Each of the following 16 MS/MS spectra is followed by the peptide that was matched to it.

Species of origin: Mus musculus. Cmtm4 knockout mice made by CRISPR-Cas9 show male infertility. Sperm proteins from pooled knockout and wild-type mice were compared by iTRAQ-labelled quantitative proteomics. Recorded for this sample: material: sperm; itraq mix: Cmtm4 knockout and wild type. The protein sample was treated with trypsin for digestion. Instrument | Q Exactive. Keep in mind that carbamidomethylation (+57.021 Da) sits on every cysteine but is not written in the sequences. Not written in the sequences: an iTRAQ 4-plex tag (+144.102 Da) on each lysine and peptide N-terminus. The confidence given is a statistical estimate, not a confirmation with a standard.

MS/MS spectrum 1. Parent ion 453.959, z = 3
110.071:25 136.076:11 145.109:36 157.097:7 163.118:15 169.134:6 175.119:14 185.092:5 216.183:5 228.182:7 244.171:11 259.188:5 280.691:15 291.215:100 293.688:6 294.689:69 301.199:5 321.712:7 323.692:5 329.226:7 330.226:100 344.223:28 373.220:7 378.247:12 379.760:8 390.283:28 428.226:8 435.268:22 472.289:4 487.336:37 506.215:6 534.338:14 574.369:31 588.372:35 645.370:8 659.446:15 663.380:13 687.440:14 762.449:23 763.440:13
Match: KGNVVSPVK
Assignment confidence: 99%
Interpreted peaks: cleaved tag 145.109, internal-SP-CO 157.097, internal-SP 185.092, y3++ 244.171, y1 291.215, b3++ 294.689, b4++ 344.223, y6-NH3++ 378.247, y2 390.283, y7-NH3++ 435.268, y8++ 472.289, y3 487.336, y4 574.369, b3 588.372, a4 659.446, b4 687.440

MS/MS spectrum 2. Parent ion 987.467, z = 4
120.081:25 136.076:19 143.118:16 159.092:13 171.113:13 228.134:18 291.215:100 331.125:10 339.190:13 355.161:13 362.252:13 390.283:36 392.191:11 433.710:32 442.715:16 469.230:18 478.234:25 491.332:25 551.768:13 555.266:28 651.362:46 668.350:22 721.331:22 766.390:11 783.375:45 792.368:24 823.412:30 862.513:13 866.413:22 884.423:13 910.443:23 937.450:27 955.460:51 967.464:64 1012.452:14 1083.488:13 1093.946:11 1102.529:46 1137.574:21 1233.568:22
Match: GHSELDTAFMYCDGQSENILGGLGLGLGSGDCTVK
Assignment confidence: 99%
Interpreted peaks: immonium F 120.081, immonium Y 136.076, internal-LG-CO 143.118, internal-LG 171.113, internal-NI 228.134, y1 291.215, internal-SEN 331.125, b2 339.190, y2 390.283, b6++ 392.191, b7-H2O++ 433.710, b7++ 442.715, b8-H2O++ 469.230, b8++ 478.234, y3 491.332, b9++ 551.768, b4 555.266, y4 651.362, b5 668.350, y5 766.390, b6 783.375, y6 823.412, b7-H2O 866.413, b7 884.423, y7 910.443, b8-H2O 937.450, b8 955.460, y8 967.464, b18++ 1093.946, b9 1102.529, y10 1137.574, b10 1233.568

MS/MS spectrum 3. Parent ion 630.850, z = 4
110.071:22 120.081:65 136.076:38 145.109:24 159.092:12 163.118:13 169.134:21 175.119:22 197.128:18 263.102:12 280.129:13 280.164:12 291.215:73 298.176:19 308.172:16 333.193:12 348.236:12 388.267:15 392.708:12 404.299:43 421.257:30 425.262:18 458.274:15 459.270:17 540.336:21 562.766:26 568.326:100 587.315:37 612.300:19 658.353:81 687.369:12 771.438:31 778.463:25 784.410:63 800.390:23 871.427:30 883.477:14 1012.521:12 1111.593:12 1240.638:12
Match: EALEALVPVTIEVEVPFDLHR
Assignment confidence: 99%
Interpreted peaks: immonium H 110.071, immonium F 120.081, cleaved tag 145.109, internal-VP-CO 169.134, y1 175.119, internal-VP 197.128, internal-FD 263.102, internal-PVT-H2O 280.164, internal-PVT 298.176, y6++ 392.708, y3 425.262, b3 458.274, b4 587.315, y10-NH3++ 612.300, b5 658.353, b6 771.438, y6 784.410, y7 883.477, y8 1012.521, y9 1111.593, y10 1240.638

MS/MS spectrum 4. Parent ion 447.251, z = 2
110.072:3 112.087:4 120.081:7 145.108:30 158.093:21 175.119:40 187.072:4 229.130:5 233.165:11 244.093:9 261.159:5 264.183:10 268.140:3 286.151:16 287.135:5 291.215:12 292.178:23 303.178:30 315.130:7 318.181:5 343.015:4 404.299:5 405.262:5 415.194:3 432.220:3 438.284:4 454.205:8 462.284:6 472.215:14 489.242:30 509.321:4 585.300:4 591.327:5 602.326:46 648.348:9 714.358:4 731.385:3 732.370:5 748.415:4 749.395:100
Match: FIGEGAR
Assignment confidence: 99%
Interpreted peaks: immonium R-NH3 112.087, immonium F 120.081, cleaved tag 145.108, y1-NH3 158.093, y1 175.119, internal-GE 187.072, y2-NH3 229.130, internal-GEG 244.093, a1 264.183, y3-NH3 286.151, b1 292.178, y3 303.178, internal-GEGA 315.130, b2 405.262, y4-NH3 415.194, y4 432.220, b3 462.284, y5-NH3 472.215, y5 489.242, y6-NH3 585.300, b4 591.327, y6 602.326, b5 648.348

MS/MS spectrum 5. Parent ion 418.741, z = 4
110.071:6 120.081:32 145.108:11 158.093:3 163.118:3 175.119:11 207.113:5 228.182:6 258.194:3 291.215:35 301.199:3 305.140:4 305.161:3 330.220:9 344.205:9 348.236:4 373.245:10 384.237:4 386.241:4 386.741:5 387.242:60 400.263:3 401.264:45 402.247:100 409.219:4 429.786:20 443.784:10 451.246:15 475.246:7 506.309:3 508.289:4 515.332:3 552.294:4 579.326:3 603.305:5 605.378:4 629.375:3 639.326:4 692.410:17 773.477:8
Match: LKENLFSTCK
Assignment confidence: 99%
Interpreted peaks: immonium F 120.081, cleaved tag 145.108, b1 258.194, y1 291.215, b3++ 330.220, b4++ 387.242, b5++ 443.784, y2 451.246, y3 552.294, internal-KENL 629.375, y4 639.326, b4 773.477

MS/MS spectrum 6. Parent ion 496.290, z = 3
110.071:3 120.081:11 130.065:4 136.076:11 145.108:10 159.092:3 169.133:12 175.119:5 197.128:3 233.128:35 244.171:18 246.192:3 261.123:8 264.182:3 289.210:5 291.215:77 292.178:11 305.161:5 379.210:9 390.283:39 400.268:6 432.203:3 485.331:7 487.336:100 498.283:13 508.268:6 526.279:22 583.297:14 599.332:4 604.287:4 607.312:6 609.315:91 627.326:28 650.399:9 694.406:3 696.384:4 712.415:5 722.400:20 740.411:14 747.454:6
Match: FSFTLPYPVK
Assignment confidence: 99%
Interpreted peaks: immonium F 120.081, immonium Y 136.076, cleaved tag 145.108, internal-PV-CO 169.133, internal-PV 197.128, internal-PY-CO 233.128, y3++ 244.171, internal-PY 261.123, a1 264.182, y1 291.215, b1 292.178, b2 379.210, y2 390.283, y3 487.336, a3 498.283, b3-H2O 508.268, b3 526.279, a4 599.332, b4-H2O 609.315, b4 627.326, y4 650.399, a5 712.415, b5-H2O 722.400, b5 740.411, y5 747.454

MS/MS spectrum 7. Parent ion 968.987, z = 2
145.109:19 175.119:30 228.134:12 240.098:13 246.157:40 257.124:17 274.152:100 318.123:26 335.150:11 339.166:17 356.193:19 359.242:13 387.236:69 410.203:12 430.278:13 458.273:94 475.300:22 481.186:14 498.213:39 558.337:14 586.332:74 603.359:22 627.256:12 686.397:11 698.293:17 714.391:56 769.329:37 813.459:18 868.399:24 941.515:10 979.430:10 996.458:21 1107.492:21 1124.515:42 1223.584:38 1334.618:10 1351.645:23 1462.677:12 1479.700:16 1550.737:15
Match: ELAQQVQQVAAEYCR
Assignment confidence: 99%
Interpreted peaks: cleaved tag 145.109, y1 175.119, internal-QV 228.134, a1 246.157, internal-QQ 257.124, b1 274.152, y2-NH3 318.123, y2 335.150, internal-QQV 356.193, a2 359.242, b2 387.236, a3 430.278, b3 458.273, y3-NH3 481.186, y3 498.213, a4 558.337, b4 586.332, y4 627.256, a5 686.397, y5 698.293, b5 714.391, y6 769.329, b6 813.459, y7 868.399, b7 941.515, y8-NH3 979.430, y8 996.458, y9-NH3 1107.492, y9 1124.515, y10 1223.584, y11-NH3 1334.618, y11 1351.645, y12-NH3 1462.677, y12 1479.700, y13 1550.737

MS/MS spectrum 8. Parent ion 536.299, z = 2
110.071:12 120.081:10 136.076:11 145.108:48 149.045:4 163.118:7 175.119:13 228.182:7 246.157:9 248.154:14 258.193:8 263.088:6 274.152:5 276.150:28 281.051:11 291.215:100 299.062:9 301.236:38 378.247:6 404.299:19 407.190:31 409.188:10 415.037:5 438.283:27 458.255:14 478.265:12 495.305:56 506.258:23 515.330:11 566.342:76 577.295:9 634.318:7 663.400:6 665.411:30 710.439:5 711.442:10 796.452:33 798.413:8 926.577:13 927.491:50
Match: MMVAGFK
Assignment confidence: 99%
Interpreted peaks: immonium F 120.081, cleaved tag 145.108, a1 248.154, b1 276.150, y1 291.215, b2 407.190, y2 438.283, a3 478.265, y3 495.305, b3 506.258, y4 566.342, b4 577.295, b5 634.318, y5 665.411, y6 796.452

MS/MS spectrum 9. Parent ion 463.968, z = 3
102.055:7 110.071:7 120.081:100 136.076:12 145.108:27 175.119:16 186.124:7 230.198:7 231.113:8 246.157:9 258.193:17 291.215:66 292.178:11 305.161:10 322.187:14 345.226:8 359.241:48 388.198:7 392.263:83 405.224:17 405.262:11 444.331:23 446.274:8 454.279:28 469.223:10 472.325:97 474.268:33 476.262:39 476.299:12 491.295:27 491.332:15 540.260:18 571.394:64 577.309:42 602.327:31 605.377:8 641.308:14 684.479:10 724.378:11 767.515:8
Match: TLIVLTNVTK
Assignment confidence: 99%
Interpreted peaks: cleaved tag 145.108, b1 246.157, y1 291.215, b2 359.241, y2 392.263, a3 444.331, b3 472.325, y3 491.332, b4 571.394, y4 605.377, b5 684.479, b6-H2O 767.515

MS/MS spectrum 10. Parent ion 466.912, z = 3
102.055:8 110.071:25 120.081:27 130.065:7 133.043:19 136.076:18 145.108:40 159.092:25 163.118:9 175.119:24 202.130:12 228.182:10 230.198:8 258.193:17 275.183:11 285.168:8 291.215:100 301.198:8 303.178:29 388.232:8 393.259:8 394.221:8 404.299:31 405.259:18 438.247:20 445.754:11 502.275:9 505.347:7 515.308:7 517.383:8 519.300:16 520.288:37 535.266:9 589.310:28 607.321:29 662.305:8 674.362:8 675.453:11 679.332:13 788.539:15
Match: LFDSICNNK
Assignment confidence: 99%
Interpreted peaks: immonium F 120.081, immonium C(cam) 133.043, cleaved tag 145.108, a1 230.198, b1 258.193, y1 291.215, y2-NH3 388.232, b2 405.259, b3-H2O 502.275, y3 519.300, b3 520.288, b4-H2O 589.310, b4 607.321, y4-NH3 662.305, y4 679.332

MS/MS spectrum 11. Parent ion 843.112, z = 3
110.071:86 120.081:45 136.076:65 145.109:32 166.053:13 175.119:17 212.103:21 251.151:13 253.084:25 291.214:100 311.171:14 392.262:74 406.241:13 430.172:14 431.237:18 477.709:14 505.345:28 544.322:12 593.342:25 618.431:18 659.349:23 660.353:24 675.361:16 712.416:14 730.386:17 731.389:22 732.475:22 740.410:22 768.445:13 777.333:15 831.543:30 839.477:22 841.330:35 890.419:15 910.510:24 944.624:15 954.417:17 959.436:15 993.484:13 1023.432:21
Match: TSM(ox)SCNLSLYEHLVNLLTK
Assignment confidence: 99%
Interpreted peaks: immonium H 110.071, immonium Y 136.076, cleaved tag 145.109, internal-HL 251.151, y1 291.214, y2 392.262, internal-YEH 430.172, y3 505.345, y4 618.431, y5 732.475, b6-CH4SO 777.333, y6 831.543, b6 841.330, b7-CH4SO 890.419, y7 944.624, b7 954.417, b8-H2O 1023.432

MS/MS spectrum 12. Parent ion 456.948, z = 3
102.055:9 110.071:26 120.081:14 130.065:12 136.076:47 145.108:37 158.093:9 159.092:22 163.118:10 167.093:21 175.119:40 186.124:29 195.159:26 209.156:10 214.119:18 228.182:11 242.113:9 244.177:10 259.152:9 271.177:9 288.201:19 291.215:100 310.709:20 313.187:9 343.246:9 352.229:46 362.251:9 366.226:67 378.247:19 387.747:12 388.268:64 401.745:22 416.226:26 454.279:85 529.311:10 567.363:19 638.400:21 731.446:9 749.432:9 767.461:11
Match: KWQAIYK
Assignment confidence: 99%
Interpreted peaks: immonium Y 136.076, cleaved tag 145.108, immonium W 159.092, b1++ 209.156, y1 291.215, internal-QAI 313.187, b3++ 366.226, b4++ 401.745, y2 454.279, y3 567.363, y4 638.400, b3 731.446, y5-NH3 749.432

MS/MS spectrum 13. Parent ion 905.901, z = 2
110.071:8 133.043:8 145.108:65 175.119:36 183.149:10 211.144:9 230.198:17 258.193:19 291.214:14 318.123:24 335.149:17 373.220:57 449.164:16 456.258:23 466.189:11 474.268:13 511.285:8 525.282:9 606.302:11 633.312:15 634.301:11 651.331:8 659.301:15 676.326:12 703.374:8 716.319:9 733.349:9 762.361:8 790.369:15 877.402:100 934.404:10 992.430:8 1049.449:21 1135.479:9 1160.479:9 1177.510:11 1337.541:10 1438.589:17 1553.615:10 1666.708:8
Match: IDTCQGDSGGPLMCR
Assignment confidence: 99%
Interpreted peaks: immonium C(cam) 133.043, cleaved tag 145.108, y1 175.119, internal-PL-CO 183.149, internal-PL 211.144, a1 230.198, b1 258.193, y2-NH3 318.123, y2 335.149, b2 373.220, y3-NH3 449.164, b3-H2O 456.258, y3 466.189, b3 474.268, a4 606.302, b4 634.301, y5-NH3 659.301, y5 676.326, y6-NH3 716.319, y6 733.349, b5 762.361, y7 790.369, y8 877.402, b7 934.404, y9 992.430, y10 1049.449, b10 1135.479, y11-NH3 1160.479, y11 1177.510, y12 1337.541, y13 1438.589, y14 1553.615

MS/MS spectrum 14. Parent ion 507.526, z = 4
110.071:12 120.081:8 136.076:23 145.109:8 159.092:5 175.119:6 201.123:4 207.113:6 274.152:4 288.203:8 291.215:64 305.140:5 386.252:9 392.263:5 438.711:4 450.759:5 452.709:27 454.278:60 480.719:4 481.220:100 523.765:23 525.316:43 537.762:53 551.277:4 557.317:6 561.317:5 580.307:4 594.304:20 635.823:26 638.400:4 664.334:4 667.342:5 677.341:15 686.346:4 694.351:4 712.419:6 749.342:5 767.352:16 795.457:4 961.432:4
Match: CVFSEHGLLTTLAYK
Assignment confidence: 99%
Interpreted peaks: immonium H 110.071, immonium F 120.081, immonium Y 136.076, cleaved tag 145.109, y1 291.215, b1 305.140, b6++ 452.709, y2 454.278, b7++ 481.220, y3 525.316, b8++ 537.762, b3 551.277, b9++ 594.304, b10-H2O++ 635.823, y4 638.400, b11-H2O++ 686.346, b5-H2O 749.342, b5 767.352, b7 961.432

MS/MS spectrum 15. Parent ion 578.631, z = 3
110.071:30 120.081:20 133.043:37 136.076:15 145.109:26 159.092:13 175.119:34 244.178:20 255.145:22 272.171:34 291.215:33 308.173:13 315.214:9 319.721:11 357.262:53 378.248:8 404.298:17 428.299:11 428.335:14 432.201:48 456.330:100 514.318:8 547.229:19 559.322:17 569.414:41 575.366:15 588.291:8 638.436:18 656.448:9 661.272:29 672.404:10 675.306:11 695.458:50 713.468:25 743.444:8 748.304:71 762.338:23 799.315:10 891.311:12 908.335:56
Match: VIVLSGLCSNDCPR
Assignment confidence: 99%
Interpreted peaks: immonium C(cam) 133.043, cleaved tag 145.109, y1 175.119, b1 244.178, y2-NH3 255.145, y2 272.171, b2 357.262, a3 428.335, y3 432.201, b3 456.330, y4 547.229, b4 569.414, b5-H2O 638.436, b5 656.448, y5 661.272, b6-H2O 695.458, b6 713.468, y6 748.304, y7-NH3 891.311, y7 908.335

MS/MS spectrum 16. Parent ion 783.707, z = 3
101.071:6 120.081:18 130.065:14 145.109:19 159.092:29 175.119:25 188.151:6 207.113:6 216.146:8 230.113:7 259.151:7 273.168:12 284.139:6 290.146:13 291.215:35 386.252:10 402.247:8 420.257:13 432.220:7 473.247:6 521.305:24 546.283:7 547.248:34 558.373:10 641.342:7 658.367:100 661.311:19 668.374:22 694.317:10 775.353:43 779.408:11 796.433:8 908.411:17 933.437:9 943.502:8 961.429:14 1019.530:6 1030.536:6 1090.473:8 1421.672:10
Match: QLCDNWETQSFQFTEK
Assignment confidence: 99%
Interpreted peaks: immonium Q 101.071, immonium F 120.081, cleaved tag 145.109, immonium W 159.092, internal-TQ 230.113, b1 273.168, y1 291.215, b2 386.252, y2-H2O 402.247, y2 420.257, y3 521.305, b3 546.283, b4 661.311, y4 668.374, b5 775.353, y5-NH3 779.408, y5 796.433, a6 933.437, y6 943.502, b6 961.429, y7 1030.536, b7 1090.473